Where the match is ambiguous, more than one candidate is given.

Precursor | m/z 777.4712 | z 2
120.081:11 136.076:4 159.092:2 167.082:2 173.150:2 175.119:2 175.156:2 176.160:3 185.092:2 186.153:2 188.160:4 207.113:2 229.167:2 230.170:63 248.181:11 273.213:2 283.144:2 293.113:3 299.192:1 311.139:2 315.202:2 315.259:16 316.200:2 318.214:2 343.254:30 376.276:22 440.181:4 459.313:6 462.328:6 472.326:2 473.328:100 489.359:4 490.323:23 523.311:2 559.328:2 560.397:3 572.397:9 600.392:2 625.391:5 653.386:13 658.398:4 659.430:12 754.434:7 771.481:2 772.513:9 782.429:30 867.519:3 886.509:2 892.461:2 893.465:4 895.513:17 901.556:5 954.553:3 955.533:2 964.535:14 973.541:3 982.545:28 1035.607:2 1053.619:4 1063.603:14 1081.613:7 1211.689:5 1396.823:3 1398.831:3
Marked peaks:
ion	m/z
y1 +K(+229.16)	376.276
y2 +P	473.328
y3 +V	572.397
y4 +S	659.430
y5 +L	772.513
y6 +E	901.556
y8 +FY	1211.689
b1 +(+229.16)-L	343.254
b2 +F	490.323
b3 +Y	653.386
b4 +E	782.429
b5 +L	895.513
b6 +S	982.545
b7 +V	1081.613
b6-H2O	964.535
b7-H2O	1063.603
a1	315.259
a2	462.328
a3	625.391
a4	754.434
a5	867.519
a6	954.553
a7	1053.619
int(FY-CO)	283.144
int(YE)	293.113
int(FY)	311.139
int(FYE)	440.181
imm. F	120.081
imm. Y	136.076
tag ion	230.170
Candidate sequences:
1. (+229.16)-LFYELSVPK(+229.16)	99%
Mods: a TMT 6/10/11-plex tag on the N-terminus and a TMT 6/10/11-plex tag on K9 | Chemical formula: C70[13C]8H122N12[15N]2O18 | Mass error: +0.5 ppm

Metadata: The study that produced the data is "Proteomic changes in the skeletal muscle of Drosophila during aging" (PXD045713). The sample was prepared from Drosophila melanogaster. The enzyme used for digestion was trypsin. Setup: Orbitrap Fusion, HCD.